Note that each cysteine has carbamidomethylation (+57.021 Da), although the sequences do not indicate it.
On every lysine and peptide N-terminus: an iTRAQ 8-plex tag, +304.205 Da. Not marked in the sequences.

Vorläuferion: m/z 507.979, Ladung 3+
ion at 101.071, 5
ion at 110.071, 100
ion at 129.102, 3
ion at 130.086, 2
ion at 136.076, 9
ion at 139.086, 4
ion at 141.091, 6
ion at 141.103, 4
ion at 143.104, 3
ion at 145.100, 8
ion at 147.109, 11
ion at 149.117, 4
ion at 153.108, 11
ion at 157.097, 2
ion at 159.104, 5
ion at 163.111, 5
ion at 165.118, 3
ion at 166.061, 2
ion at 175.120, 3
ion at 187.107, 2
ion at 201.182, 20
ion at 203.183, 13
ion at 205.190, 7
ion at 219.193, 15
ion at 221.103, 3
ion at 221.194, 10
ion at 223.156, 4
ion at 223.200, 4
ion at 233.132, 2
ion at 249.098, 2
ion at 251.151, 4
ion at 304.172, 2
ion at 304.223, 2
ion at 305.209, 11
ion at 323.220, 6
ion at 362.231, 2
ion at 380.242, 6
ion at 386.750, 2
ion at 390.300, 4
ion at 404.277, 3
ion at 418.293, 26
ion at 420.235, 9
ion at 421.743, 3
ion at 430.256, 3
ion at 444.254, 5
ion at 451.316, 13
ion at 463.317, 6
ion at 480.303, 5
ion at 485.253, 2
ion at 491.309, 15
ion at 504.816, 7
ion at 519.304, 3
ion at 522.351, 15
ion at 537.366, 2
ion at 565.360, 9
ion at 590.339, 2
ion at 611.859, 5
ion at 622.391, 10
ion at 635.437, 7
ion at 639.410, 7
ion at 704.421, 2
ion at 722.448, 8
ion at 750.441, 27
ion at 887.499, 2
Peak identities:
immonium Q	101.071
immonium H	110.071
internal HL-CO	223.156
internal HL	251.151
tag ion	305.209
y4 2+	386.750
a1	390.300
b1	418.293
b5 2+	444.254
y1	451.316
y2	522.351
a2	537.366
b2	565.360
b3	622.391
y3	635.437
a4	722.448
b4	750.441
b5	887.499
Putative peptide: LFGQHLAK
Assignment confidence: confident
Formula: C57[13C]14H116N18[15N]2O16 | Calculated mass: 1520.9289 Da | Protein: Torsin (TOR1A, A0A452FDT1) | Observed mass: 1520.915 Da

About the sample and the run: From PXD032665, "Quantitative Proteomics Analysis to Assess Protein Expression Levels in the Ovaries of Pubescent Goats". Origin (species): Capra hircus. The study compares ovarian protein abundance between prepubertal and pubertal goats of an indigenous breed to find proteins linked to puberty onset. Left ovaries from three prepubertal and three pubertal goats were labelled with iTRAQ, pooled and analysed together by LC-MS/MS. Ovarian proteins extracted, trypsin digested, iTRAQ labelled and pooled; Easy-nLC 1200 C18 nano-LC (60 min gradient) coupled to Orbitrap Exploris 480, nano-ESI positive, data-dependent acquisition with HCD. The sample: strain: Anhui white goat; material: ovary; itraq mix: prepubertal and pubertal ovaries. enzyme=trypsin.